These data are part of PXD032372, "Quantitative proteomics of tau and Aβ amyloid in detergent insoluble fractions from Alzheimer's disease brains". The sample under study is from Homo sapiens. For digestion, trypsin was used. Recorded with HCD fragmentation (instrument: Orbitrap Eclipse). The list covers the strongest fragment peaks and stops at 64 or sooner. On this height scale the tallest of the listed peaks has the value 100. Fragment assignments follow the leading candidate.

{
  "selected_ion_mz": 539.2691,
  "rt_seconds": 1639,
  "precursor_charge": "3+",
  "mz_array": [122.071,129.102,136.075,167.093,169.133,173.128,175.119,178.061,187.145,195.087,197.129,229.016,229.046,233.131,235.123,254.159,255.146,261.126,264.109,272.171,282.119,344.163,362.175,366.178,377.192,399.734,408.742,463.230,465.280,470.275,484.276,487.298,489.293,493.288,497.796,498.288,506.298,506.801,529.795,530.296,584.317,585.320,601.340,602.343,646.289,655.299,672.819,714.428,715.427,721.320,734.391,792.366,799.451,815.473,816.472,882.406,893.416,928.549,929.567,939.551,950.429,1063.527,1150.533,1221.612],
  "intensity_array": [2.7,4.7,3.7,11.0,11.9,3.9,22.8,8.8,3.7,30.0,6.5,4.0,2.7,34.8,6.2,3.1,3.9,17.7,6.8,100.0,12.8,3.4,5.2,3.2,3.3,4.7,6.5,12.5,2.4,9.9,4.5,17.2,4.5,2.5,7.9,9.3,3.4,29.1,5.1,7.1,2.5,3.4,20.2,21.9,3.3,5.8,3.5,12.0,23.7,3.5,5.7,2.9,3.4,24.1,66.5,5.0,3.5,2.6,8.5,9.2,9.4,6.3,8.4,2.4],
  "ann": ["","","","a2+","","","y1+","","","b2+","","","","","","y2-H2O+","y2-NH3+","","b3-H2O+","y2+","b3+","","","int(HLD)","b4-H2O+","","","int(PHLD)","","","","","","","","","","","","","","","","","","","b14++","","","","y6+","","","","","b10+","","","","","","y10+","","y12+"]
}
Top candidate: GHSLGTASGNPHLDPR (prob. 90%)
Mods: none
Monoisotopic mass: 1614.7863 Da
Error: -0.5 ppm
Bonds covered: 7 of 15
Protein match: Deubiquitinating protein VCPIP1 (VCPIP1, Q96JH7)
Precursor neutral mass: 1614.785 Da
Likely co-fragmented peptide: M[Oxidation]LTINPSKR (2+), giving b2+ (261.126); b3+ (362.175); y4+ (487.298); y5+ (601.340); y6+ (714.428); y7+ (815.473)